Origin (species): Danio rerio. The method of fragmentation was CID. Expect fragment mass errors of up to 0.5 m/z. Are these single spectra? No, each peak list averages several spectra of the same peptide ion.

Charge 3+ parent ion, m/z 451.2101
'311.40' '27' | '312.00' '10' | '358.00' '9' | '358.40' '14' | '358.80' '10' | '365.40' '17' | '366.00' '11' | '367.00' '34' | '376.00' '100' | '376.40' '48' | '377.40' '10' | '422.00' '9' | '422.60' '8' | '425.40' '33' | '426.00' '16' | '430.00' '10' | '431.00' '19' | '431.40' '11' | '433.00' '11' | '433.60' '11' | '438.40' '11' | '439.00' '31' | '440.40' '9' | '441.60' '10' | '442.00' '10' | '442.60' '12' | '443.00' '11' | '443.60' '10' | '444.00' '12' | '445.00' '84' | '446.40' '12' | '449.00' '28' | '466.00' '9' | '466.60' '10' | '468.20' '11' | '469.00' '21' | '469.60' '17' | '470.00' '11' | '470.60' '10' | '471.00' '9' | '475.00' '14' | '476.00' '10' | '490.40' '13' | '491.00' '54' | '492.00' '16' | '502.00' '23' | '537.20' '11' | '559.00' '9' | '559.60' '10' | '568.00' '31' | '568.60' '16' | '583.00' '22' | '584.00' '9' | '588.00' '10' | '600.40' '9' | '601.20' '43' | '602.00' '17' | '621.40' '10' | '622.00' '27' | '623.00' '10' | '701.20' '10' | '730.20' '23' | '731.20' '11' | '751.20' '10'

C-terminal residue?
Arginine, symbol R.

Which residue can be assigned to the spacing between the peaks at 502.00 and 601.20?
Here the gap is 99.20, a match for valine (V) with its residue mass of 99.07.

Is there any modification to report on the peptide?
Negative.

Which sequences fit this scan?
DTSVVVEMDNSR
Confidence: 99%

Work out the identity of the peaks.
376.00 -> y3, 491.00 -> y4, 622.00 -> y5, 751.20 -> y6, 376.40 -> y6++, 425.40 -> y7++, 568.00 -> y10++, 502.00 -> b5, 601.20 -> b6, 730.20 -> b7, 431.00 -> b8++, 445.00 -> parent-H2O+++, 492.00 -> y4 isotope, 623.00 -> y5 isotope, 731.20 -> b7 isotope

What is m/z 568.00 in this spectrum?
m/z 568.00: y10++, the last 10 residues (SVVVEMDNSR), charge 2+.

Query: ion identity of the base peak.
The signal at m/z 376.00 corresponds to y3, namely the last 3 residues (NSR), charge 1+.